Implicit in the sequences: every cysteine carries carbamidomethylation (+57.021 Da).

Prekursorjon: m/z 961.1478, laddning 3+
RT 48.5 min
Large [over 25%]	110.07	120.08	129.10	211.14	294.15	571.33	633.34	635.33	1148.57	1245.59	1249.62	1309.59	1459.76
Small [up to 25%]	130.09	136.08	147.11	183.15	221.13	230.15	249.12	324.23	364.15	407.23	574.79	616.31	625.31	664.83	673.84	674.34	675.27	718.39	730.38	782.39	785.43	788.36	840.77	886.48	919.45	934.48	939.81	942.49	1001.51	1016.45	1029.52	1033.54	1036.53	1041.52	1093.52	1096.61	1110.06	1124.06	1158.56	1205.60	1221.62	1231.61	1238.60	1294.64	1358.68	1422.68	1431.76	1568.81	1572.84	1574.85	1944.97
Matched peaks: 147.11 y1+ +K | 294.15 y2+ +M[Oxidation] | 407.23 y3+ +L | 635.33 y5+ +PM | 782.39 y6+ +F | 919.45 y7+ +H | 1093.52 y9+ +SS | 1309.59 y11+ +SE | 1422.68 y12+ +L | 249.12 b2+ +FT | 364.15 b3+ +D | 633.34 b5+ +IR | 730.38 b6+ +P | 934.48 b8+ +GF | 1033.54 b9+ +V | 1148.57 b10+ +D | 574.79 b10++ | 1249.62 b11+ +T | 625.31 b11++ | 673.84 b12++ +P | 1459.76 b13+ +L | 1572.84 b14+ +L | 1124.06 b20++ | 1294.64 b23++ +PML | 129.10 y1-H2O+ | 130.09 y1-NH3+ | 230.15 y2-CH4SO+ | 571.33 y5-CH4SO+ | 718.39 y6-CH4SO+ | 942.49 y8-CH4SO+ | 1029.52 y9-CH4SO+ | 1158.56 y10-CH4SO+ | 1245.59 y11-CH4SO+ | 1568.81 y14-CH4SO+ | 1358.68 y24-H2O++ | 616.31 b5-NH3+ | 1231.61 b11-H2O+ | 664.83 b12-H2O++ | 1944.97 b18-H2O+ | 1041.52 b19-H2O++ | 221.13 a2+ | 1221.62 a11+ | 1431.76 a13+ | 939.81 precursor-CH4SO+++ | 183.15 PL-CO internal | 211.14 PL internal | 324.23 PLL internal | 110.07 imm H | 120.08 imm F | 674.34 b12++ isotope
Call: FTDIRPGFVDTPLLSESSHFPMLM[Oxidation]K - 99%
Modified residues: oxidation on M24; Cleavages seen: 18 of 24; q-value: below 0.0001; Observed mass: 2880.422 Da; Residues the ladder does not order: F1-T2, I4-R5, G7-F8, S15-E16, P21-M22

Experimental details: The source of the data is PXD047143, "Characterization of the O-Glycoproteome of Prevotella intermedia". Sample: Prevotella intermedia ATCC 25611 = DSM 20706. Sample details: strain: ATCC 25611. The peptides come from proteins digested with trypsin. Mass spectrometer used: Orbitrap Fusion Lumos.